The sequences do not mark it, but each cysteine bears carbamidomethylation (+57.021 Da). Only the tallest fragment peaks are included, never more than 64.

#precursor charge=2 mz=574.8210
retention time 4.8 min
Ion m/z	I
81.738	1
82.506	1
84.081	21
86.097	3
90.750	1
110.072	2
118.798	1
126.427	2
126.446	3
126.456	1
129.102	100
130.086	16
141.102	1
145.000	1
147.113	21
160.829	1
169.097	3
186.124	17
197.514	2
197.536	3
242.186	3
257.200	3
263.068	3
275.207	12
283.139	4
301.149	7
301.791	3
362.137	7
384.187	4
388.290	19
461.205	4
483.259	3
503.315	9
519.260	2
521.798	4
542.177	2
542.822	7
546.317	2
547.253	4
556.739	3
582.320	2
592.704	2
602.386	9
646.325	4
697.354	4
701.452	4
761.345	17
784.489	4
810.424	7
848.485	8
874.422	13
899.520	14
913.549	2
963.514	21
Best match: GKDM[Oxidation]VVDIKK
Match confidence: very strong, 99%
Modifications: oxidation on M4
Chemical formula: C49H89N13O16S
Calculated mass: 1147.6271 Da
Explained intensity: 87%
Cleavages seen: 9 of 9
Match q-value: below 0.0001
Protein match: Nuclear movement protein nudC (SMACR_05775, A0A8S8ZL94)
Neutral mass: 1147.627 Da
Residues whose order the peaks leave open: none
Fragment ions:
ion	m/z
imm(K-NH3)	84.081
imm(L/I)	86.097
y1-H2O	129.102
y1-NH3	130.086
y1	147.113
b2-NH3	169.097
b2	186.124
int(IK)	242.186
int(DM[Oxidation])	263.068
y2	275.207
b3-H2O	283.139
b3	301.149
int(DM[Oxidation]V)	362.137
b4-CH4SO	384.187
y3	388.290
int(DM[Oxidation]VV)	461.205
y4	503.315
a5	519.260
p-CH4SO 2+	542.822
y9 2+	546.317
b5	547.253
b6-CH4SO	582.320
y5	602.386
b6	646.325
y6	701.452
b7	761.345
y7-CH4SO	784.489
y7	848.485
b8	874.422
y8-CH4SO	899.520
y8	963.514

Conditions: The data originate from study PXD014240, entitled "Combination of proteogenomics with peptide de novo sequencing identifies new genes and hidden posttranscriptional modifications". Sampled organism(s): Sordaria macrospora. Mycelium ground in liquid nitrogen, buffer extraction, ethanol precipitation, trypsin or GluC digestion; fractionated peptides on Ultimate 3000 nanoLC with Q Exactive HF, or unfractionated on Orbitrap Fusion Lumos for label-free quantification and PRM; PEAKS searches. The sample: strain: R19027 (wild type); genotype: wild type; genome: PRJNA391581; material: mycelium; time: 7 days; medium: BMM liquid medium; method: trypsin digestion, pH 8. The digestion used trypsin.